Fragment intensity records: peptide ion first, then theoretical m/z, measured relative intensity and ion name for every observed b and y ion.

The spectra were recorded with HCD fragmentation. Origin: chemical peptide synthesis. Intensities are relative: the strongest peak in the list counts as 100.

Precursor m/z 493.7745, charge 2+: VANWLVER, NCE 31
171.113/58% = b2
175.119/43% = y1
258.661/1% = y4 2+
285.156/31% = b3
304.162/15% = y2
351.700/4% = y5 2+
403.230/71% = y3
408.722/2% = y6 2+
471.235/6% = b4
516.314/85% = y4
584.319/2% = b5
683.388/1% = b6
702.393/51% = y5
812.430/2% = b7
816.436/100% = y6
887.473/53% = y7

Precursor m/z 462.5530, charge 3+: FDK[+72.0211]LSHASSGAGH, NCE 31
156.077/100% = y1
213.098/51% = y2
258.114/1% = y6 2+
263.103/25% = b2
341.157/28% = y4
362.162/28% = y8 2+
400.701/4% = b6 2+
405.678/32% = y9 2+
428.189/30% = y5
436.219/6% = b7 2+
515.221/32% = y6
562.278/38% = y11 2+
576.303/20% = b4
586.258/55% = y7
619.792/25% = y12 2+
663.335/3% = b5
723.317/23% = y8
810.349/31% = y9
923.433/12% = y10
1102.516/3% = b10

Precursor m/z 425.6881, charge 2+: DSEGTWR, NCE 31
175.119/34% = y1
203.066/25% = b2
260.137/2% = y4 2+
324.659/1% = y5 2+
332.109/1% = b3
361.198/18% = y2
368.175/2% = y6 2+
389.130/1% = b4
462.246/16% = y3
490.178/1% = b5
519.267/100% = y4
648.310/63% = y5
735.342/4% = y6